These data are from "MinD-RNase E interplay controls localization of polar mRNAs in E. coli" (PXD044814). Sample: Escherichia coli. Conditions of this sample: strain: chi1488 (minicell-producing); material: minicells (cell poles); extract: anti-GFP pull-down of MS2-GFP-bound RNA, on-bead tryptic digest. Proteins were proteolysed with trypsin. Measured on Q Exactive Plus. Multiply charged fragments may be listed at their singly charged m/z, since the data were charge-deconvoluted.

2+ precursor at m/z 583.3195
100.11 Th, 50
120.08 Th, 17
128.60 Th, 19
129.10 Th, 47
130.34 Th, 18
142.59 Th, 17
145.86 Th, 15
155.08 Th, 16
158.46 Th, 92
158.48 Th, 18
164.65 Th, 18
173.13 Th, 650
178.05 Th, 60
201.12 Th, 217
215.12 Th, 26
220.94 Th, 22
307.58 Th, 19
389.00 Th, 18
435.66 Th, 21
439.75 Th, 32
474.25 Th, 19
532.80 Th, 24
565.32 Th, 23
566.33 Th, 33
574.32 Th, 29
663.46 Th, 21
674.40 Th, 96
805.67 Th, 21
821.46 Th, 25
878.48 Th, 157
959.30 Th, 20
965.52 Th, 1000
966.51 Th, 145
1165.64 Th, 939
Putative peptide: TVSGFGNRVTK
Conf.: very strong
Formula: C50H84N16O16
Calculated mass: 1164.6251 Da
Error: -0.6 ppm
Explained intensity: 82%
Cleavages seen: 5 of 10
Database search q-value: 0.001
Protein match: UPF0502 protein YceH (yceH, Q8X8M9)
Protein positions: 70-80
Observed mass: 1164.624 Da
Order not fixed by the main ion series: G6-K11
Annotation: 674.40 is y6; 821.46 is y7; 878.48 is y8; 439.75 is y8^2; 965.52 is y9; 532.80 is y10^2; 201.12 is b2; 129.10 is y1-H2O; 474.25 is y9-H2O^2; 173.13 is a2; 574.32 is precursor-H2O^2; 1165.64 is precursor; 120.08 is Imm-F